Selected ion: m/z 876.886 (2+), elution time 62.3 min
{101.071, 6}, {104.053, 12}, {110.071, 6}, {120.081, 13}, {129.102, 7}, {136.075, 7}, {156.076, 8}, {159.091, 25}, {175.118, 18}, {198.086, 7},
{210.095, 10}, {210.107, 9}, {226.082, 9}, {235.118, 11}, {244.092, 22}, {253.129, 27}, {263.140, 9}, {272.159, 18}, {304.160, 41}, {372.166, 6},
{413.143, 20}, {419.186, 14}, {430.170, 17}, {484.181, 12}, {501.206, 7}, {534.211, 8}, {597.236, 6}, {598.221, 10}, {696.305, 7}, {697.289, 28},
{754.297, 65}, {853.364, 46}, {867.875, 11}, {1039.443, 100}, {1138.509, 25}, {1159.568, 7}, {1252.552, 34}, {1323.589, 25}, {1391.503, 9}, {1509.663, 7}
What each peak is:
175.118 y1+
304.160 y2+
419.186 y3+
534.211 y4+
754.297 y6+
853.364 y7+
1039.443 y8+
1138.509 y9+
1252.552 y10+
1323.589 y11+
1509.663 y12+
244.092 b2+
430.170 b3+
501.206 b4+
226.082 b2-H2O+
413.143 b3-NH3+
484.181 b4-NH3+
597.236 b5-H2O+
598.221 b5-NH3+
696.305 b6-H2O+
697.289 b6-NH3+
101.071 a1+
867.875 p-H2O++
372.166 internal WAN
136.075 imm. Y
159.091 imm. W
Call: QDWANVWVGYDDER, 0.99
Calculated monoisotopic mass: 1751.7540 Da
Bond coverage: 11 of 13
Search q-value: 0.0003

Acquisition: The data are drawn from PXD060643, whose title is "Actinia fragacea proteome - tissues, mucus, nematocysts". Sampled organism(s): Actinia fragacea. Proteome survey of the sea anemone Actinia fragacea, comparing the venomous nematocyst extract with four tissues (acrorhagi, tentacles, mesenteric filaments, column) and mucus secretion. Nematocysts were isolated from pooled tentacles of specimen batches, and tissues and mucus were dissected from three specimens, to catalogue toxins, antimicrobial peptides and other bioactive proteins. Sample details: extract: SDT buffer protein extract, trypsin digest. Proteolytic enzyme: trypsin. Instrument used: Q Exactive HF.